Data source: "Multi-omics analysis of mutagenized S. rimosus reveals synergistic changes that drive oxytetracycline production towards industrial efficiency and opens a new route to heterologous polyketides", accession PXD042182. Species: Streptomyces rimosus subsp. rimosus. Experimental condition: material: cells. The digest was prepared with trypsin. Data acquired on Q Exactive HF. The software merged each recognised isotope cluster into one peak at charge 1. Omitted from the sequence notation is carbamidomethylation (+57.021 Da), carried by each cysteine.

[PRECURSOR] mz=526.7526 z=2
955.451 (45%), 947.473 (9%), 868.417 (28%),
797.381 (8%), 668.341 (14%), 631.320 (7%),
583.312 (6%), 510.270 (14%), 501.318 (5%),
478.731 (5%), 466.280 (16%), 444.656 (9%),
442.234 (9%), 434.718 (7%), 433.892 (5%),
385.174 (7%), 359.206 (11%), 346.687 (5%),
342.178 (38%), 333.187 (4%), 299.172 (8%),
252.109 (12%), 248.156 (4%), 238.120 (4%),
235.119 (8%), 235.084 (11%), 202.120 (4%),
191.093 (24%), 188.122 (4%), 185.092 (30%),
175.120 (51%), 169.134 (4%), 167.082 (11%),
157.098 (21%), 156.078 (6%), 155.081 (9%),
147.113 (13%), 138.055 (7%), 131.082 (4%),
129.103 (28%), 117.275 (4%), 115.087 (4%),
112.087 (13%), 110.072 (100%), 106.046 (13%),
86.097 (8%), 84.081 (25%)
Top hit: PSAESDKYR
Confidence: very high
Next best: none close
Mods: none | Cleavages seen: 6 of 8 | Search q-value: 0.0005 | From protein: Bifunctional NAD(P)H-hydrate repair enzyme (nnr, A0ABY3Z4M9) | Residues: 223-231 | Species: Streptomyces rimosus | Neutral mass: 1051.491 Da | Order not shown by the fragments: S5-D6, K7-Y8
Peak annotations: 175.12 -> y1+, 466.28 -> y3+, 668.34 -> y5+, 797.38 -> y6+, 868.42 -> y7+, 434.72 -> y7++, 955.45 -> y8+, 185.09 -> b2+, 385.17 -> b4+, 167.08 -> b2-H2O+, 238.12 -> b3-H2O+, 157.10 -> a2+, 84.08 -> K-NH3 immonium, 112.09 -> R-NH3 immonium